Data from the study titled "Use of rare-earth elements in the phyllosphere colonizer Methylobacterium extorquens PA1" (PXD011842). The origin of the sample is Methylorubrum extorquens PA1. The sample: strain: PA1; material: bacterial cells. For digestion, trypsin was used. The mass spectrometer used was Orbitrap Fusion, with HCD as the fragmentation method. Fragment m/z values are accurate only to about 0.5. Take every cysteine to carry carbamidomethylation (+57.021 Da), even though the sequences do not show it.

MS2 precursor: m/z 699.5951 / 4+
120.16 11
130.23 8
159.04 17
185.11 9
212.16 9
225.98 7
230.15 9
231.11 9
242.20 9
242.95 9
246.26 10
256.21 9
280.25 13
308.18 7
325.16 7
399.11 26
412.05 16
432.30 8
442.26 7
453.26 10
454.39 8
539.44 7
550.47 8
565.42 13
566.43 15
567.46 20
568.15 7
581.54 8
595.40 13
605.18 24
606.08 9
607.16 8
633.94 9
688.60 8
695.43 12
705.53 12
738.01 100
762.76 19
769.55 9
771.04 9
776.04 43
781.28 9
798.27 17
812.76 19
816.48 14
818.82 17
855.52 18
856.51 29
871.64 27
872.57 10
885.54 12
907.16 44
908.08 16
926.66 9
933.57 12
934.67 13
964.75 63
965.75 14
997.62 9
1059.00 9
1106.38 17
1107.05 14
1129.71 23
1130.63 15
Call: QTLQNPWDAFAEKHPVGSEVEGEVK (0.99)
Monoisotopic mass: 2794.3562 Da | Precursor mass error: -1.8 ppm | Share of listed intensity explained: 55% | Bonds covered: 14 of 24 | Protein: 30S ribosomal protein S1 (rpsA, A0A1S1P200) | Location: 358-382 | Species: Methylorubrum extorquens | Neutral mass: 2794.351 Da
Assignments: y2 246.26, y4 432.30, y9 933.57, y11 1129.71, y11^2+ 565.42, y12^2+ 633.94, y14^2+ 762.76, y15^2+ 798.27, y16^2+ 871.64, y16^3+ 581.54, y17^2+ 907.16, y17^3+ 605.18, y18^2+ 964.75, y19^3+ 705.53, y20^2+ 1106.38, y20^3+ 738.01, y21^3+ 776.04, b2 230.15, y1-17 130.23, b2-18 212.16, b3-18 325.16, b4-18 453.26, b5-17 568.15, p-18^4+ 695.43, immonium F 120.16, immonium W 159.04, y11 13C 1130.63